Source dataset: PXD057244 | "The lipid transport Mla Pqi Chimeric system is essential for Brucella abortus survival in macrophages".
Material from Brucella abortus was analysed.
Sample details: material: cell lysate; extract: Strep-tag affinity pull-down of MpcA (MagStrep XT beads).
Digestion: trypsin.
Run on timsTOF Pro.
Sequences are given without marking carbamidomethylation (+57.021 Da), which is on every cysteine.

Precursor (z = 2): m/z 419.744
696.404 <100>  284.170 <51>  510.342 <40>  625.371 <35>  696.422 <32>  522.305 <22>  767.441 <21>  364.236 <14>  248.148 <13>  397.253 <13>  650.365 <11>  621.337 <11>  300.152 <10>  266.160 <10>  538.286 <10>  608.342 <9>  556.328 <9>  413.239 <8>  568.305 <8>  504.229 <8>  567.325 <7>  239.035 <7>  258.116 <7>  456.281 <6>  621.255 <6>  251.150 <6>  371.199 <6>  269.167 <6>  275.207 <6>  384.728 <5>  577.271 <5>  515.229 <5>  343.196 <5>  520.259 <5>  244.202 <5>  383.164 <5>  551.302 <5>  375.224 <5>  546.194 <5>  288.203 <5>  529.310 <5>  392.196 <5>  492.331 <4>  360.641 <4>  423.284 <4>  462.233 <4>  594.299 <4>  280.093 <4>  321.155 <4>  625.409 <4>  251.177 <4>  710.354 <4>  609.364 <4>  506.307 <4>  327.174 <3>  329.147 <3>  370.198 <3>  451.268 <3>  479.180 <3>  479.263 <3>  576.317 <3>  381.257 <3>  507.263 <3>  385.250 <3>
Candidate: AAADILHK
Certainty: secure, 99%
Not ruled out: none found
Elemental formula: C37H63N11O11; Share of listed intensity explained: 51%; Bond coverage: 6 of 7; Source protein: Universal stress protein (BruAb1_1942, Q57AT6); Protein's organism: Brucella abortus; Order not fixed by the main ion series: H7-K8
Marked peaks: 696.404 -> y6 | 284.170 -> y2 | 510.342 -> y4 | 625.371 -> y5 | 767.441 -> y7 | 364.236 -> internal ILH | 397.253 -> y3 | 266.160 -> y2-H2O | 608.342 -> y5-NH3 | 413.239 -> internal ADIL | 251.150 -> internal LH | 375.224 -> y7-H2O 2+ | 492.331 -> y4-H2O | 329.147 -> b4 | 479.263 -> internal DILH